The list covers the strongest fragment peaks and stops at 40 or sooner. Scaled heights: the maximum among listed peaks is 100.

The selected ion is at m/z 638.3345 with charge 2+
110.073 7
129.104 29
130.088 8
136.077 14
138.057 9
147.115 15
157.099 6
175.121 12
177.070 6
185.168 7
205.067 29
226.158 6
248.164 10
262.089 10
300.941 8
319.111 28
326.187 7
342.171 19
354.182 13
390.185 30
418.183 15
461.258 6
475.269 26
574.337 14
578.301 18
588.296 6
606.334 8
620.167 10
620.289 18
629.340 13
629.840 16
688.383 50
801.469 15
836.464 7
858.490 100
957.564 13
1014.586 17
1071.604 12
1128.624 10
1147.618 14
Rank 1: M[Oxidation]GGGVGINVSNVR
Match probability: 99%
Modified residues: oxidation on M1 | Chemical formula: C51H90N18O18S | Bonds covered: 10 of 12 | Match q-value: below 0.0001
Fragment assignments:
110.073 7 ?
129.104 29 int GV-28
130.088 8 ?
136.077 14 ?
138.057 9 ?
147.115 15 ?
157.099 6 int GV
175.121 12 y1
177.070 6 a2
185.168 7 ?
205.067 29 b2
226.158 6 ?
248.164 10 ?
262.089 10 b3
300.941 8 ?
319.111 28 b4
326.187 7 ?
342.171 19 ?
354.182 13 b5-64
390.185 30 a5
418.183 15 b5
461.258 6 ?
475.269 26 y4
574.337 14 y5
578.301 18 ?
588.296 6 ?
606.334 8 precursor-64^2
620.167 10 ?
620.289 18 ?
629.340 13 ?
629.840 16 ?
688.383 50 y6
801.469 15 y7
836.464 7 ?
858.490 100 y8
957.564 13 y9
1014.586 17 y10
1071.604 12 y11
1128.624 10 y12
1147.618 14 ?

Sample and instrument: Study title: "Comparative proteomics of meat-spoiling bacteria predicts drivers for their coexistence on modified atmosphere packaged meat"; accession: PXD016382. The sample: material: bacterial cells; medium: meat simulation medium; time: exponential growth phase. Digest: trypsin. Spectra were recorded on Q Exactive HF-X using HCD fragmentation.